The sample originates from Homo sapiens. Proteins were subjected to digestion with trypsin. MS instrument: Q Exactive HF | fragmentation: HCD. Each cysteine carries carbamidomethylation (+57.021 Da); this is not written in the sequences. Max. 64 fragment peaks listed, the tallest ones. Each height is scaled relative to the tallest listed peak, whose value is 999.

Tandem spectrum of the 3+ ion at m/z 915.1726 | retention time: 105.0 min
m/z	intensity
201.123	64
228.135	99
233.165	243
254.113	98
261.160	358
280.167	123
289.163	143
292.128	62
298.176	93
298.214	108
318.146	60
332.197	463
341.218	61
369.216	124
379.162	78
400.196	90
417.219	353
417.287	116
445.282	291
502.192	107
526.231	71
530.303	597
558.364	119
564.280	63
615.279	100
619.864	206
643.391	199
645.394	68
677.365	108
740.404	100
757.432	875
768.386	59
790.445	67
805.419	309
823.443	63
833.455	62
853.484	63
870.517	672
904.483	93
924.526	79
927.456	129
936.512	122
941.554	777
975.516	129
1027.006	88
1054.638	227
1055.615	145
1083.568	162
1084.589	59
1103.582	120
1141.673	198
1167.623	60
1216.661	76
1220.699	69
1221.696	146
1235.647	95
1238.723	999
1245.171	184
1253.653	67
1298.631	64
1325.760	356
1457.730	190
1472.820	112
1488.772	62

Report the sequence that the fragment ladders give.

The neutral mass calculated from the precursor m/z 915.1726 and charge 3+ is 2742.496 Da.

The y series is read from the C-terminus and starts from water plus a proton (19.018):
y2 289.163: +270.145 = a gap, perhaps N + R
y3 417.219: +128.056 = Q
y4 530.303: +113.084 = L/I
y5 643.391: +113.088 = L/I
y6 757.432: +114.041 = N
y7 870.517: +113.085 = L/I
y8 941.554: +71.037 = A
y9 1054.638: +113.084 = L/I
y10 1141.673: +87.035 = S
y11 1238.723: +97.050 = P
y12 1325.760: +87.037 = S
y13 1472.820: +147.060 = F
Going from the last y ion to the whole peptide (MH+): 1270.68 = a gap (residues unknown)

Reading the b ions from the N-terminus, with a proton (1.007) as the start:
b2 261.160: +260.153 = a gap, perhaps F + L/I
b3 332.197: +71.037 = A
b4 445.282: +113.085 = L/I
b5 558.364: +113.082 = L/I
b6 645.394: +87.030 = S
b8 936.512: +291.118 = a gap, perhaps Q + Y

The complement of y 1472.820 lies 335.18 from b 936.512: a gap (residues unknown)

Result: <gap 260.153>ALLS<gap 291.118><gap 335.18>FSPSLALNLLQ<gap 270.145>, incomplete where a mass is shown. L = Leu or Ile.

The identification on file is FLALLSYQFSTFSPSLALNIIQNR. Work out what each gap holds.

260.153: FL, 260.152 by calculation
291.118: YQ, 291.122 by calculation
335.18: FST, 335.148 by calculation
270.145: NR, 270.144 by calculation
The peptide's calculated mass is 2742.474 Da.

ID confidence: 99%
What each peak is: {"int(LS)": 201.12, "int(LN)": 228.14, "a2": 233.17, "b2": 261.16, "int(PSL-H2O)": 280.17, "y2": 289.16, "int(YQ)": 292.13, "int(PSL)": 298.18, "int(LAL)": 298.21, "b3": 332.20, "int(LNI)": 341.22, "int(PSLA)": 369.22, "int(SYQ)": 379.16, "y3-NH3": 400.20, "y3": 417.22, "a4": 417.29, "b4": 445.28, "int(SYQF)": 526.23, "y4": 530.30, "b5": 558.36, "y11(2+)": 619.86, "y5": 643.39, "b6": 645.39, "y6-NH3": 740.40, "y6": 757.43, "b7-H2O": 790.45, "y7-NH3": 853.48, "y7": 870.52, "y16(2+)": 904.48, "y8-NH3": 924.53, "b8": 936.51, "y8": 941.55, "y9": 1054.64, "y10": 1141.67, "y11-H2O": 1220.70, "y11-NH3": 1221.70, "y11": 1238.72, "b11-H2O": 1253.65, "y12": 1325.76, "y13": 1472.82}